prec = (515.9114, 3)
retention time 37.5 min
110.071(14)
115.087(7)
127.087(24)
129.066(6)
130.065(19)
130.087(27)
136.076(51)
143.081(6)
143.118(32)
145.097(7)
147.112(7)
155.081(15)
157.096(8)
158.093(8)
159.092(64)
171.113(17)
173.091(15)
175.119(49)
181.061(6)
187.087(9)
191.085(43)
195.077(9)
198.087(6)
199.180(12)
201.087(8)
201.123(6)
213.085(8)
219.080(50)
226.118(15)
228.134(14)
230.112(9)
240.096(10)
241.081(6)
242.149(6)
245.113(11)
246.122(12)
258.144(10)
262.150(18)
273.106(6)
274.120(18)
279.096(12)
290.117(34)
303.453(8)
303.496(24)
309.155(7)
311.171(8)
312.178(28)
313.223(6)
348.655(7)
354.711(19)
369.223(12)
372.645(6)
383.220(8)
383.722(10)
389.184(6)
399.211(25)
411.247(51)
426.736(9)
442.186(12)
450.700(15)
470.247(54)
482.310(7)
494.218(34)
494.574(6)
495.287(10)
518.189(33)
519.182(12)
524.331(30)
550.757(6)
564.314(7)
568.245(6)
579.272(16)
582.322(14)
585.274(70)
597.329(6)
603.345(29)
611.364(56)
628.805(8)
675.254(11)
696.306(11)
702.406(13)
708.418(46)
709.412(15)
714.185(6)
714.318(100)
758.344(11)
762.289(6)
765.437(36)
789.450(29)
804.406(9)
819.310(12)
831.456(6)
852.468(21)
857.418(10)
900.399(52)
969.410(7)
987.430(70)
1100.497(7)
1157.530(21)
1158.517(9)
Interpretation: M[Oxidation]AAVGLSWEDAHSR
Match confidence: 0.99
Modifications: oxidation on M1
Precursor mass error: +5.3 ppm
Matched intensity: 54%
Cleavages seen: 12 of 13
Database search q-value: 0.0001
Precursor neutral mass: 1544.712 Da
Ions assigned: 714.318 is y6, 987.430 is y8, 585.274 is y5, 159.092 is imm(W), 470.247 is y4, 900.399 is y7, 219.080 is b2, 175.119 is y1, 191.085 is a2, 290.117 is b3, 494.218 is y8++, 518.189 is int(SWED), 143.118 is int(AV-CO), 399.211 is y3, 1157.530 is y10, 274.120 is int(SW), 262.150 is y2, 171.113 is int(AV), 579.272 is y10++, 450.700 is y7++, 155.081 is b2-CH4SO, 226.118 is b3-CH4SO, 110.071 is imm(H), 228.134 is int(AVG), 582.322 is b7-CH4SO, 442.186 is y7-NH3++, 246.122 is int(SW-CO), 696.306 is y6-H2O, 258.144 is int(GLS), 158.093 is y1-NH3, 157.096 is int(VG), 628.805 is y11++, 969.410 is y8-H2O, 115.087 is int(AA-CO), 348.655 is y6-H2O++, 201.123 is int(LS), 494.574 is p-CH4SO+++, 550.757 is y9++, 389.184 is b4, 143.081 is int(AA), 242.149 is int(AAV), 568.245 is y5-NH3

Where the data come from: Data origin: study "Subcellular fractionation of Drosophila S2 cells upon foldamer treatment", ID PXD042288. Species: Drosophila melanogaster. Recorded for this sample: material: cultured cells; medium: Schneider's Drosophila medium; time: 48 h. Digested with trypsin. Instrument: Q Exactive HF; fragmentation: HCD.